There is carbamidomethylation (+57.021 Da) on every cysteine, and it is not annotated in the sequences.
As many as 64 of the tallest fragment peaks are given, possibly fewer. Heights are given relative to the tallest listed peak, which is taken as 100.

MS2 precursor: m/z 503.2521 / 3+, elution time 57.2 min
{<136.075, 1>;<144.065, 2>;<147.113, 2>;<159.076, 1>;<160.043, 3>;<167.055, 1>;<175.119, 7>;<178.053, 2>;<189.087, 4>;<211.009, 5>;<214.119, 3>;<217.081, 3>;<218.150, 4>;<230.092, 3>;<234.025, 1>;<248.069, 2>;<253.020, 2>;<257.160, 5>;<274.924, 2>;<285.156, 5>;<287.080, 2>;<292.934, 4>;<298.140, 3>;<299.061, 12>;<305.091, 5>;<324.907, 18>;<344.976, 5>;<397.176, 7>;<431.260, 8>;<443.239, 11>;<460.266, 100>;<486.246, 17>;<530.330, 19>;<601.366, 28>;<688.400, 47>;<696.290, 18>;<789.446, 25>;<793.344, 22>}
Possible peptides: {"DTVCSGVTSAVNVAK": 0.99}
PTMs: only the fixed ones
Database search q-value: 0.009
Protein: Perilipin-4 (PLIN4, Q96Q06)
Measured neutral mass: 1506.734 Da
Assigned peaks:
- y1, 147.113
- y2, 218.150
- y4, 431.260
- y5, 530.330
- y6, 601.366
- y7, 688.400
- y8, 789.446
- b2, 217.081
- b3-H2O, 298.140
- a2, 189.087
- int. AVN, 285.156
- int. CSG-H2O, 287.080
- int. CSG, 305.091

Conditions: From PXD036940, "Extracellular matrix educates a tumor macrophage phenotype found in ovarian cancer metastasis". The analysed material came from Homo sapiens. Decellularized tissue sections; ECM enriched, solubilized in 8 M urea, reduced, alkylated, Lys-C and trypsin digested; label-free nanoUPLC-MS/MS (Orbitrap), Mascot search. Sample details: clinical group: ovarian cancer metastasis; extract: ECM enrichment, urea solubilization, trypsin digest. Peptides were generated by digestion with trypsin. Data were collected on Q Exactive.